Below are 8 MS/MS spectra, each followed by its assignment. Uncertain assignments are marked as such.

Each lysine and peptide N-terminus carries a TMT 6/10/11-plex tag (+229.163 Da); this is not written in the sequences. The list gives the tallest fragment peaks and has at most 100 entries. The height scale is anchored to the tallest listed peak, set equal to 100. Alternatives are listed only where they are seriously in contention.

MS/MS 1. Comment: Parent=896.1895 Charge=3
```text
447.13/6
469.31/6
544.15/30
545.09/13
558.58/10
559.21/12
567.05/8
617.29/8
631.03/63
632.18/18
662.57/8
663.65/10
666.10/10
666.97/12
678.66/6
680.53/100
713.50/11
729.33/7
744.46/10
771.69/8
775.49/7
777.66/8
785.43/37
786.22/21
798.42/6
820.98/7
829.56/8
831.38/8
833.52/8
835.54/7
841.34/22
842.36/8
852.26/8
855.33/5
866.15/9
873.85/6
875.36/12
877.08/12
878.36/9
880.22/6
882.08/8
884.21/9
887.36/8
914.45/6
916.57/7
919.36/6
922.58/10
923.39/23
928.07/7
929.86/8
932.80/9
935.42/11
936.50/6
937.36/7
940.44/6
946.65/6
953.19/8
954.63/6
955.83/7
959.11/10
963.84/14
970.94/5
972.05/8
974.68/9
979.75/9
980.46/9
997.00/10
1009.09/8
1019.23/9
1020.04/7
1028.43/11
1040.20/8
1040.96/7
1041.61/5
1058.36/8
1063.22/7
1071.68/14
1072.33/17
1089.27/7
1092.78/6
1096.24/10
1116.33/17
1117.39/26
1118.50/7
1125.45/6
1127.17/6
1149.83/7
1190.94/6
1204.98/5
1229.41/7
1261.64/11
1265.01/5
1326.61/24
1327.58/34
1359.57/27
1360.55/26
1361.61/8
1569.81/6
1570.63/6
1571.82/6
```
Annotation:
- y(2) +AK, 447.13
- y(3) +P, 544.15
- y(6) +SIS, 831.38
- y(9) +PTS, 1116.33
- y(10) +L, 1229.41
- y(11) +P, 1326.61
- y(11)(2+), 663.65
- y(12)(2+) +V, 713.50
- y(16)(2+), 923.39
- b(6), 841.34
- b(11), 1359.57
- b(11)(2+), 680.53
- b(13) +PL, 1569.81
- b(13)(2+), 785.43
- b(15)(2+) +PT, 884.21
- b(16)(2+) +S, 928.07
- b(18)(2+) +SI, 1028.43
- b(19)(2+) +S, 1071.68
- b(15)-H2O(2+), 875.36
- b(10)(2+) or y(4), 631.03
- y(3) isotope, 545.09
- b(6) isotope, 842.36
- b(11) isotope, 1360.55
- b(13) isotope, 1570.63
Leading candidate: AGRPVMPPPQVPLPTSSISPAK as its M+1 isotope
Estimated confidence: firm, 99%

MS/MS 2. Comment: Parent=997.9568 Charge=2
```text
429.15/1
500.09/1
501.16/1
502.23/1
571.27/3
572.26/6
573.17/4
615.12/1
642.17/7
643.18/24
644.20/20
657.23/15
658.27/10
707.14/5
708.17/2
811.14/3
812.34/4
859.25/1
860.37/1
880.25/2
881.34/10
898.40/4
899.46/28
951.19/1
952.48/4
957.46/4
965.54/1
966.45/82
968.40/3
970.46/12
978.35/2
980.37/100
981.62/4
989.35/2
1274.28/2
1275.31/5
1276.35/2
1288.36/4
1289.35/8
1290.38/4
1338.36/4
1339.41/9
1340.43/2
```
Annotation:
- y(7), 657.23
- y(13), 1288.36
- b(4), 707.14
- b(10), 1338.36
- y(10)-H2O, 970.46
- b(4) isotope, 708.17
Leading candidate: SM(+15.99)QDGWGESDGPVTGAR
Estimated confidence: speculative, 35%

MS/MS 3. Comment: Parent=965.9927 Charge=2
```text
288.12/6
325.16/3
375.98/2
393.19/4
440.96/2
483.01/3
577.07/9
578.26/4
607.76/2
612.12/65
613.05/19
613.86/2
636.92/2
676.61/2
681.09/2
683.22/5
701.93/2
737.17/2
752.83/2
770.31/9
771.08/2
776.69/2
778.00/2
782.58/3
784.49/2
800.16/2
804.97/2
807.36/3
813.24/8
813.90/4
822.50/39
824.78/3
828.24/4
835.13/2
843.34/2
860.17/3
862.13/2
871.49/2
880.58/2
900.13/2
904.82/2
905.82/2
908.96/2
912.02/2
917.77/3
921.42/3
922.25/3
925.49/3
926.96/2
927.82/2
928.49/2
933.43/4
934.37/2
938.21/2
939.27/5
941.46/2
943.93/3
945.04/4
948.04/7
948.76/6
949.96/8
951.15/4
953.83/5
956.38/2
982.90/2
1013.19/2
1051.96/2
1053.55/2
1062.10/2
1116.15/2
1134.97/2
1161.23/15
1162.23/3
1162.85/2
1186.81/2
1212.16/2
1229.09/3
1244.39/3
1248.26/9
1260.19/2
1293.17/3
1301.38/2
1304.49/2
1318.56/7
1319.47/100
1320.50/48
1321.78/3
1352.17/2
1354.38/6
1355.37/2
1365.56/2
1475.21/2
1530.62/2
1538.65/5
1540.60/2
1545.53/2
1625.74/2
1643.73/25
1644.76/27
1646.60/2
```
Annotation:
- y(3) +PTA, 288.12
- y(6) +PNL, 612.12
- y(7) +A, 683.22
- y(8) +S, 770.31
- y(10) +SV, 956.38
- y(14), 1354.38
- y(16) +PS, 1538.65
- b(1) +Y, 393.19
- b(3) +PS, 577.07
- b(9), 1161.23
- b(10) +S, 1248.26
- b(11) +A, 1319.47
- b(13) +PN, 1530.62
- b(14) +L, 1643.73
- y(10)-NH3, 939.27
- b(11)-H2O, 1301.38
- b(3) isotope, 578.26
- y(6) isotope, 613.05
- b(9) isotope, 1162.23
- b(11) isotope, 1320.50
- y(14) isotope, 1355.37
- b(14) isotope, 1644.76
Leading candidate: YPSPPM(+15.99)GSVSAPNLPTA
Estimated confidence: firm, 99%

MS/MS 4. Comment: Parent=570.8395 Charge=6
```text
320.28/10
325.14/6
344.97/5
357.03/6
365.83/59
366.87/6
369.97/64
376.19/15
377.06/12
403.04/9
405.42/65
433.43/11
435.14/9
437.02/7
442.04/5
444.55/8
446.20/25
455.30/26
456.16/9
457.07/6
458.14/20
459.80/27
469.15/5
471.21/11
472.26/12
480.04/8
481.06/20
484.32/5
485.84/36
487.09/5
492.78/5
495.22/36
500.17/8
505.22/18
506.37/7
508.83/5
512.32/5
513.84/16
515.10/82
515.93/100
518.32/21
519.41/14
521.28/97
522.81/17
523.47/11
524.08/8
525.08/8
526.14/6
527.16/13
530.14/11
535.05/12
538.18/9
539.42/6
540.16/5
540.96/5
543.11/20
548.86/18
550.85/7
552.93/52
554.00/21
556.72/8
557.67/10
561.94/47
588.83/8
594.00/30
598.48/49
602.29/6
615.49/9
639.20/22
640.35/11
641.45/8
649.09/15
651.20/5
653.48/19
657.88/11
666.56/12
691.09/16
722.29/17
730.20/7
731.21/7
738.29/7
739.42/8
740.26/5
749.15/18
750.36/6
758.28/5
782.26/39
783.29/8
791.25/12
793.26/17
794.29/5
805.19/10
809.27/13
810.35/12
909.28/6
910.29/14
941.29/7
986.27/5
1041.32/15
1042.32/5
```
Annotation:
- y(1) +K, 376.19
- y(2) +E, 505.22
- y(4)(2+) +PQ, 365.83
- y(12)(2+), 749.15
- b(7)(2+), 405.42
- b(6)(2+) or a(2), 369.97
- y(9)(2+) or y(3)-H2O, 615.49
- y(2) isotope, 506.37
Leading candidate: APAVAVAPTPVQPPIIVAPVATVPAMPQEK as its M+2 isotope
Estimated confidence: fair, 65%

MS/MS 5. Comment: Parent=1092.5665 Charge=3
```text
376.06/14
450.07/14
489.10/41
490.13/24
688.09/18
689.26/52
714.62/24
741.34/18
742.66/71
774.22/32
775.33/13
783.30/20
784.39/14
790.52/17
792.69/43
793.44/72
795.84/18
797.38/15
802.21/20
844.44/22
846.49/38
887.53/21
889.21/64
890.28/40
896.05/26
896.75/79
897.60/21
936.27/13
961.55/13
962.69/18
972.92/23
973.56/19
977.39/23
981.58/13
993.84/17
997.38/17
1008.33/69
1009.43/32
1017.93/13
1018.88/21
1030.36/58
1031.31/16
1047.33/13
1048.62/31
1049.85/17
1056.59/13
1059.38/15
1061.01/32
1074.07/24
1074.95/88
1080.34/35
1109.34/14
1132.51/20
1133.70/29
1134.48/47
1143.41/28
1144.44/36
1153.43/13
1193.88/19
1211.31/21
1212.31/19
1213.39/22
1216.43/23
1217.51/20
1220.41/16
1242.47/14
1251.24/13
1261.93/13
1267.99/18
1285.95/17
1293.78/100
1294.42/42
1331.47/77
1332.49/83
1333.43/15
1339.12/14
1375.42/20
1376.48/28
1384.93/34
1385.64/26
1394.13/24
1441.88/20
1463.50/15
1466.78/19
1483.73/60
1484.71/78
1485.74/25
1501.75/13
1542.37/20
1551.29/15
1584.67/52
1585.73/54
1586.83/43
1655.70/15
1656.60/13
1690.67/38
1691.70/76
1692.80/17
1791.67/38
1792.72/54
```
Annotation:
- y(4), 489.10
- y(6) +SI, 689.26
- y(7) +L, 802.21
- y(9) +NN, 1030.36
- y(10) +I, 1143.41
- y(11) +V, 1242.47
- y(14) +PGS, 1483.73
- y(14)(2+), 742.66
- y(15) +T, 1584.67
- y(15)(2+), 792.69
- y(18)(2+) +PYV, 972.92
- y(20)(2+) +TD, 1080.34
- y(23)(2+) +DPE, 1251.24
- b(2) +GY, 450.07
- b(5) +PNI, 774.22
- b(6) +D, 889.21
- b(9) +PET, 1216.43
- b(10) +D, 1331.47
- b(13) +PYV, 1690.67
- b(14) +T, 1791.67
- b(14)(2+), 896.75
- b(16)(2+) +PG, 973.56
- b(22)(2+), 1293.78
- b(5) isotope, 775.33
- b(6) isotope, 890.28
- y(9) isotope, 1031.31
- b(9) isotope, 1217.51
- y(15) isotope, 1585.73
Leading candidate: GYPNIDPETDPYVTPGSVINNLSINTVR as its M+1 isotope
Estimated confidence: fair, 70%
Other contenders: GYPN(+0.98)IDPETDPYVTPGSVINNLSINTVR [speculative, 25%]
The extra dalton could be deamidation or an isotope peak.

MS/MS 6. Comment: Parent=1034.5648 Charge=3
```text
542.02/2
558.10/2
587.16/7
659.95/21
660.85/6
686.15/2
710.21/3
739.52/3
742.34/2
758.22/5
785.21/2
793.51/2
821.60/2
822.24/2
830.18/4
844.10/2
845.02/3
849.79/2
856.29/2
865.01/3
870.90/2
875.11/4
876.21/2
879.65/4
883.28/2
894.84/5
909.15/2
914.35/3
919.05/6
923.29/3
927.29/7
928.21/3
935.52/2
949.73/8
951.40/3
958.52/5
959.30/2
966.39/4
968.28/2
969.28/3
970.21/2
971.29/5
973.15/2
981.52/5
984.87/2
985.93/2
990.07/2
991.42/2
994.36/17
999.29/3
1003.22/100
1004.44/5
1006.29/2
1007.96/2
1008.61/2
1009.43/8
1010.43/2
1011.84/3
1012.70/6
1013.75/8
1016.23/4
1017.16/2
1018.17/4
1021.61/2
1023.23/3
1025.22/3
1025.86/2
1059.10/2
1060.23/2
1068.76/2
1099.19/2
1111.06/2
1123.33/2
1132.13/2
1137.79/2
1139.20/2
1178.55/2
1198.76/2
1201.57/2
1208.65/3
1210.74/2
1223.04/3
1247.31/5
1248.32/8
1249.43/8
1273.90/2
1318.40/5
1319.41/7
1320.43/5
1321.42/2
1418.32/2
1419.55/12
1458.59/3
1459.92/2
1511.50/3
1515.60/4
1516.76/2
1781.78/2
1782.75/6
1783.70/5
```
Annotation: none made
Leading candidate: no confident match

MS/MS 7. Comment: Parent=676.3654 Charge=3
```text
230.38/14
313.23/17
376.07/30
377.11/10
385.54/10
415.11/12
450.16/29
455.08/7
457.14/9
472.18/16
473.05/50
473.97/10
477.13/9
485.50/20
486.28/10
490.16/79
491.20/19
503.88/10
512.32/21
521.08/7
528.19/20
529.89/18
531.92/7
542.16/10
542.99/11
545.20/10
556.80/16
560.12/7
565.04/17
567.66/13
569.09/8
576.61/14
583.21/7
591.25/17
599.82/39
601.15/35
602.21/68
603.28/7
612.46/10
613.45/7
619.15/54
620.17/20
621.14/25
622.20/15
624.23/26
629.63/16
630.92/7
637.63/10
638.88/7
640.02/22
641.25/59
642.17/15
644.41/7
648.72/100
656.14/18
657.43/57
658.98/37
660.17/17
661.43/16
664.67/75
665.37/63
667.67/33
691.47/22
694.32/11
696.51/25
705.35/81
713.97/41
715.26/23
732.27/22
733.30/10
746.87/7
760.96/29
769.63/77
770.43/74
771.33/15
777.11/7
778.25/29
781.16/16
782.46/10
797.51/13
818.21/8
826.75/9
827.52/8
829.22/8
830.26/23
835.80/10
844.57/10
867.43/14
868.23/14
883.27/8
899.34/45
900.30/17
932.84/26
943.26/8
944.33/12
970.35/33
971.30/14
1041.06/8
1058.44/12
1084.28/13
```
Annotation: none made
Leading candidate: no peptide assigned

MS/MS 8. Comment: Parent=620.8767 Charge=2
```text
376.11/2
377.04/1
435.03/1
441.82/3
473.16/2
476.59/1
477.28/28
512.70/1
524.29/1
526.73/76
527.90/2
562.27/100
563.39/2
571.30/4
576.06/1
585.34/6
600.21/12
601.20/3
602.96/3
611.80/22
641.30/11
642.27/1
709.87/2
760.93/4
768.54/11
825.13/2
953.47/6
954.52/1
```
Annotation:
- y(8), 641.30
- b(4), 600.21
- b(6) +PA, 768.54
- b(9) +GGA, 953.47
- parent-H2O(2+), 611.80
- b(4) isotope, 601.20
- y(8) isotope, 642.27
- b(9) isotope, 954.52
Leading candidate: LASVPAGGAVAV
Estimated confidence: good, 90%

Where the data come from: The biological source of the sample is Homo sapiens. Sample details: strain: WM3918; material: melanoma cells; genotype: CRKL overexpression; extract: anti-V5 immunoprecipitation; multiplexed groups: V5-tagged CRKL bait (6 replicates) and untagged CRKL control (5 replicates). The protein sample was treated with trypsin for digestion. Tandem mass spectra were obtained on Orbitrap Fusion Lumos by means of CID fragmentation. Fragments were measured at unit resolution, so match them within 0.5 m/z.